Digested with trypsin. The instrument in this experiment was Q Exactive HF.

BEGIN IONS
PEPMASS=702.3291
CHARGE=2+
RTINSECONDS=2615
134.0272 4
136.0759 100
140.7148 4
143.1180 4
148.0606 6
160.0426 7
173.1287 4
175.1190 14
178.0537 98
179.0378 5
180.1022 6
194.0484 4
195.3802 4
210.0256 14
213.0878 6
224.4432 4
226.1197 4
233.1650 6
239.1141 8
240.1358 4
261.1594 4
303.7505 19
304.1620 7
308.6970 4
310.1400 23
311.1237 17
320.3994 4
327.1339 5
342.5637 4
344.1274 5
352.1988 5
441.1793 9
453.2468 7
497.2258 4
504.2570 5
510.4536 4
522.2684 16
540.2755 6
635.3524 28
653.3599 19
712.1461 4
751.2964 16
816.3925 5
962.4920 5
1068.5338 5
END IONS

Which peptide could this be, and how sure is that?
LTHTSLPPDMYE
Certainty: 99%
Competing matches: none

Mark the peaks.
m/z 148.0606: y(1) +E
m/z 311.1237: y(2) +Y
m/z 751.2964: y(6)
m/z 352.1988: b(3) +LTH
m/z 453.2468: b(4) +T
m/z 540.2755: b(5) +S
m/z 653.3599: b(6) +L
m/z 962.4920: b(9) +PPD
m/z 522.2684: b(5)-H2O
m/z 635.3524: b(6)-H2O
m/z 213.0878: PD internal
m/z 239.1141: TH internal
m/z 310.1400: PPD internal
m/z 344.1274: PDM internal
m/z 441.1793: PPDM internal
m/z 136.0759: Y immonium